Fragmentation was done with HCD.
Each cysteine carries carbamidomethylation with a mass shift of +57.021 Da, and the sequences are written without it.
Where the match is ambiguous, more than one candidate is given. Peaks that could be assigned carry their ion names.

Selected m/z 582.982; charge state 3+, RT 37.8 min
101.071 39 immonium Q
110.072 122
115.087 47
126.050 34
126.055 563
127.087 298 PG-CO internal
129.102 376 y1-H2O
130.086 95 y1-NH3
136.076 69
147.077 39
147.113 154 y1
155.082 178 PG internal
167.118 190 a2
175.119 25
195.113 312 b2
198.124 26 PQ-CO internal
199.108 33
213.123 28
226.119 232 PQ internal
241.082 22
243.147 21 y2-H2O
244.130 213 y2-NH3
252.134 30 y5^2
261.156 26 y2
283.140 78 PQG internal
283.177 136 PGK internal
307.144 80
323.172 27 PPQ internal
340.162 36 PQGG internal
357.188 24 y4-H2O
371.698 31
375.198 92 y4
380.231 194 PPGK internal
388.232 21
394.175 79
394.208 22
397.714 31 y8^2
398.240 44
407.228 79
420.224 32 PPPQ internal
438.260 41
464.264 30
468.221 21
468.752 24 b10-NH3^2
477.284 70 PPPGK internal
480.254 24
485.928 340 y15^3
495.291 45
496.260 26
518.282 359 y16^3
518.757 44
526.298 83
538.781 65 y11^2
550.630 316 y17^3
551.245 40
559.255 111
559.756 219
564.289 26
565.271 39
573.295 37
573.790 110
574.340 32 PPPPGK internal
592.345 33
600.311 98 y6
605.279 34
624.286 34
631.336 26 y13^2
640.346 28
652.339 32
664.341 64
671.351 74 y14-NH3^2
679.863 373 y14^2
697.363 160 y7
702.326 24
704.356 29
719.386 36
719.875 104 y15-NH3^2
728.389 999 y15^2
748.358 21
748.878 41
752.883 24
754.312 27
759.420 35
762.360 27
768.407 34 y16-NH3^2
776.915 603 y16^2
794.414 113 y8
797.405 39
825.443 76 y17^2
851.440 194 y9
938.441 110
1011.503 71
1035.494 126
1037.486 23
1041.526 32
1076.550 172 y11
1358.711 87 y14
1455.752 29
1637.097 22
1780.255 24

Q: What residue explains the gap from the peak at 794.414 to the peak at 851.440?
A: The spacing of 57.026 matches glycine (G), whose residue mass is 57.021.

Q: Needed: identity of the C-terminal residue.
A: Lysine, written K.

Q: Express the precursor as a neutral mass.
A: The m/z less the proton mass (1.00728), all multiplied by 3, is 1745.924 Da.

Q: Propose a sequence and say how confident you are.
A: PPPPPGKPQGPPPQGGNK
Confidence: confident